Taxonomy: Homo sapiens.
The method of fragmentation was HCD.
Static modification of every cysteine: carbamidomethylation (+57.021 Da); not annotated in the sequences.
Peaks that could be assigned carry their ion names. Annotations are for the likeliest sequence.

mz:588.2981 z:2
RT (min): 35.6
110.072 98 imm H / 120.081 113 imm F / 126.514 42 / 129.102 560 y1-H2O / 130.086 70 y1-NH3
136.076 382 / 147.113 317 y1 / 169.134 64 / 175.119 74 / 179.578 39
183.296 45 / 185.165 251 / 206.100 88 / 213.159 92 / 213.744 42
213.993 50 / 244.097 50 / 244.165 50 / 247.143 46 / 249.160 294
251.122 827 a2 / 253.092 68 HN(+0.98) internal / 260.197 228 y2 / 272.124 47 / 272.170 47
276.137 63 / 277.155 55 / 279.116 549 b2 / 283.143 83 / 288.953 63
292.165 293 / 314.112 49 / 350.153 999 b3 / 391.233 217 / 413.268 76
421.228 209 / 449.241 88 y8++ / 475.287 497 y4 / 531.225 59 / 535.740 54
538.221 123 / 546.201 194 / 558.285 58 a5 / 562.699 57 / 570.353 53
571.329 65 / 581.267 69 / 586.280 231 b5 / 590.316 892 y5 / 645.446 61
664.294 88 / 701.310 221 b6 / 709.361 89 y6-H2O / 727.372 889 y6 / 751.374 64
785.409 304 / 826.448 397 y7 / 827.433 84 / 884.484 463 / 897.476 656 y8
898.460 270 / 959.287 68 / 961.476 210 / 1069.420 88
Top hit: MFAVHN(+0.98)SQLK (0.99)
Error: +1.0 ppm
Cleavages seen: 7 of 9
Species: Homo sapiens